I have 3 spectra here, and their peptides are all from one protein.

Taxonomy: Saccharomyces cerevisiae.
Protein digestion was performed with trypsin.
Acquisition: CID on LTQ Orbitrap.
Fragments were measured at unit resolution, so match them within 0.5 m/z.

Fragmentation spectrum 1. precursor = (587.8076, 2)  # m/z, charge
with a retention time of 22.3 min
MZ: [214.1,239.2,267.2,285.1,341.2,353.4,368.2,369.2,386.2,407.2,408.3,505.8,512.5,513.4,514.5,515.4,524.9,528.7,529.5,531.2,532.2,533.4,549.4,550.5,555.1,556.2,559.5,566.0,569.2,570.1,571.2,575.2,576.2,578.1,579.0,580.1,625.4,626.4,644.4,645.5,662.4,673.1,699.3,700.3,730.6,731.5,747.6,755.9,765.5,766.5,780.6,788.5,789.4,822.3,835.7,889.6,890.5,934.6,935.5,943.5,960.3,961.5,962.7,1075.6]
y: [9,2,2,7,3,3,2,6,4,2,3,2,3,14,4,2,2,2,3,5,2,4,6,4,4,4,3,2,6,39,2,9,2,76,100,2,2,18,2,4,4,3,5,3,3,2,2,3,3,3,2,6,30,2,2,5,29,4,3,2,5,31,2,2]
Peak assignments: {"y4": 513.4, "y5": 626.4, "y6": 789.4, "y7": 890.5, "y8": 961.5, "y9": 1075.6, "b2": 214.1, "b3": 285.1, "b4": 386.2, "b5": 549.4, "b6": 662.4, "b7": 822.3, "y8-H2O": 943.5, "b3-H2O": 267.2, "b4-H2O": 368.2, "b4-NH3": 369.2, "b5-H2O": 531.2, "b6-H2O": 644.4, "precursor-H2O 2+": 579.0, "y4 isotope": 514.5, "y8 isotope": 962.7}
Peptide candidates:
#1 VNATYLC[Carbamidomethyl]TTK[Label:2H(4)]	confident, 99%

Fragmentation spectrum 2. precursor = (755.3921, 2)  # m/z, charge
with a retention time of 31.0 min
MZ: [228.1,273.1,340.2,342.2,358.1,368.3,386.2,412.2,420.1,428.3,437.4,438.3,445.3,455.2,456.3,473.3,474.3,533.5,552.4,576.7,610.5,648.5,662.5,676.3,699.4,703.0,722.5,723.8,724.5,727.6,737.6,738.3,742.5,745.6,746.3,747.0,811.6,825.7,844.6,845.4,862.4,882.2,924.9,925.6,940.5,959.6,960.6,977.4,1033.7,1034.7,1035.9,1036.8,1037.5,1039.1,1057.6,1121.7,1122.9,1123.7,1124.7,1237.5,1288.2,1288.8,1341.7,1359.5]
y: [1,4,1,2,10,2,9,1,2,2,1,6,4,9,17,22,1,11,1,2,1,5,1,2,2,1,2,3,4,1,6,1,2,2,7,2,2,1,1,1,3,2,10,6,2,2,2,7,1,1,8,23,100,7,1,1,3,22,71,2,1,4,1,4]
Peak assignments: {"y5": 533.5, "y6": 648.5, "y8": 940.5, "y9": 1037.5, "y10": 1124.7, "y11": 1237.5, "y12 2+": 676.3, "b3": 273.1, "b4": 386.2, "b5": 473.3, "b7": 699.4, "b8": 862.4, "b9": 977.4, "b12": 1288.8, "b13": 1359.5, "b5-H2O": 455.2, "b5-NH3": 456.3, "a4": 358.1, "a5": 445.3, "b5 isotope": 474.3}
Peptide candidates:
#1 GTNISPEYDPTLAK[Label:2H(4)]	confident, 99%

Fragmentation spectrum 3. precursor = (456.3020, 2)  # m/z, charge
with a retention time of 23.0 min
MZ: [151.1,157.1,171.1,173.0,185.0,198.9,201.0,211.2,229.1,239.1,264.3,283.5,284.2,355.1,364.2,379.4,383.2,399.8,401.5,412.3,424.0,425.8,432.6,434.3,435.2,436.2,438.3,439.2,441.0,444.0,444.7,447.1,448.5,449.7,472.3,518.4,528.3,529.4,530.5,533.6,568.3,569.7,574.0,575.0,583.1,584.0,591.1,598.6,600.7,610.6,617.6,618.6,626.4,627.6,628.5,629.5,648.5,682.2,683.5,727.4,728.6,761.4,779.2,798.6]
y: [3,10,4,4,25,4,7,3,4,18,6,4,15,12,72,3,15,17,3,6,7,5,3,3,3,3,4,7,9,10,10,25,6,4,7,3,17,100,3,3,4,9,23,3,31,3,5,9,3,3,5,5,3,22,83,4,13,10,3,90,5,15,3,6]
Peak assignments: {"y1": 151.1, "y2": 264.3, "y4": 472.3, "y5": 529.4, "y6": 628.5, "y7": 727.4, "y7 2+": 364.2, "y8": 798.6, "y8 2+": 399.8, "b2": 185.0, "b3": 284.2, "b7": 648.5, "b8": 761.4, "a2": 157.1, "b4 or y3-H2O": 383.2, "precursor-H2O 2+": 447.1, "y5 isotope": 530.5, "y6 isotope": 629.5, "y7 isotope": 728.6}
Peptide candidates:
#1 LAVVGAHLK[Label:2H(4)]	confident, 99%

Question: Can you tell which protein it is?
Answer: Urea amidolyase (DUR1,2, P32528).